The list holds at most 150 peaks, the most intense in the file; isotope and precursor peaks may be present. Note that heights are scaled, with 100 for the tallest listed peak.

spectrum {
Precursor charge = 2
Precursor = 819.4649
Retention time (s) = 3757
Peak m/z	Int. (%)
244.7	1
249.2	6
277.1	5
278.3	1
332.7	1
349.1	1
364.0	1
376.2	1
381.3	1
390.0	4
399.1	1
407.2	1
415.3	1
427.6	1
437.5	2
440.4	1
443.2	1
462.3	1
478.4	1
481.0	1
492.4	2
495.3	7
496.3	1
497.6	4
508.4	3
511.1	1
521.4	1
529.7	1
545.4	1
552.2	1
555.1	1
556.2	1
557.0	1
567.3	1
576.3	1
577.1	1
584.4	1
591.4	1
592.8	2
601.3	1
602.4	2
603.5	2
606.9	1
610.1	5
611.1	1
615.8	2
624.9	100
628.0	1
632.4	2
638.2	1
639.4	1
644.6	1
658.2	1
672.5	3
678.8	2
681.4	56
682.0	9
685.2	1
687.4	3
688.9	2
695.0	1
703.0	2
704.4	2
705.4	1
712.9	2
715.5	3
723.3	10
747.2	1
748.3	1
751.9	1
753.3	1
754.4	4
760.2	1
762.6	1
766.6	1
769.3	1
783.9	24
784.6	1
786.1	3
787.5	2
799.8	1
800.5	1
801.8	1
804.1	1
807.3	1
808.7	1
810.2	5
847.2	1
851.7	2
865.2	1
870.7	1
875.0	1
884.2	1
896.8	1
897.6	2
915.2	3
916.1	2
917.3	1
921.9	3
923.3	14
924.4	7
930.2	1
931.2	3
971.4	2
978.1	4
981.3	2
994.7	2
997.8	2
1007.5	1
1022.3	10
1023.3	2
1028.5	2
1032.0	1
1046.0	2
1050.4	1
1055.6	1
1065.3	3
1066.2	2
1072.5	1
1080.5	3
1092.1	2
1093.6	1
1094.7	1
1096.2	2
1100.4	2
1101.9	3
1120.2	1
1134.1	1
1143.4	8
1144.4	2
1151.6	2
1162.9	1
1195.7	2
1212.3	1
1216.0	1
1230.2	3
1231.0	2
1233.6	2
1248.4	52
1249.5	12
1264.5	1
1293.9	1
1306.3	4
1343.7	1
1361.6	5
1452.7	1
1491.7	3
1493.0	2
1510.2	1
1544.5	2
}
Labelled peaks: {"495.3": "y(4)", "610.1": "y(5)", "723.3": "y(6)", "923.3": "y(8)", "1022.3": "y(9)", "1151.6": "y(10)", "1248.4": "y(11)", "624.9": "y(11)^2+", "1361.6": "y(12)", "681.4": "y(12)^2+", "277.1": "b(2)", "390.0": "b(3)", "915.2": "b(8)", "1143.4": "b(10)", "1306.3": "b(11)", "1491.7": "b(13)", "810.2": "parent-H2O^2+", "496.3": "y(4) isotope", "611.1": "y(5) isotope", "916.1": "b(8) isotope", "924.4": "y(8) isotope", "1023.3": "y(9) isotope", "1144.4": "b(10) isotope", "1249.5": "y(11) isotope"}
Best match: YLLPEVTVLDYGKK
Est. probability: 0.99
Calculated monoisotopic mass: 1636.9076 Da; Error: +4.7 ppm; Matched intensity: 60%; Taxon: Homo sapiens; Precursor neutral mass: 1636.915 Da; Residues whose order the peaks leave open: Y1-L2, T7-V8, G12-K13

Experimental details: Taxonomy: Homo sapiens. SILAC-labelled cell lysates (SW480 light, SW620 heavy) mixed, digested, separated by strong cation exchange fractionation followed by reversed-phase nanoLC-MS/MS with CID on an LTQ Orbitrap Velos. Conditions of this sample: material: cultured cells; health: colorectal cancer; mixed cell lines: SW480 (non-metastatic) and SW620 (metastatic). Enzyme: trypsin. These spectra were measured on LTQ Orbitrap Velos. The fragment scans are low resolution (about ±0.5 m/z).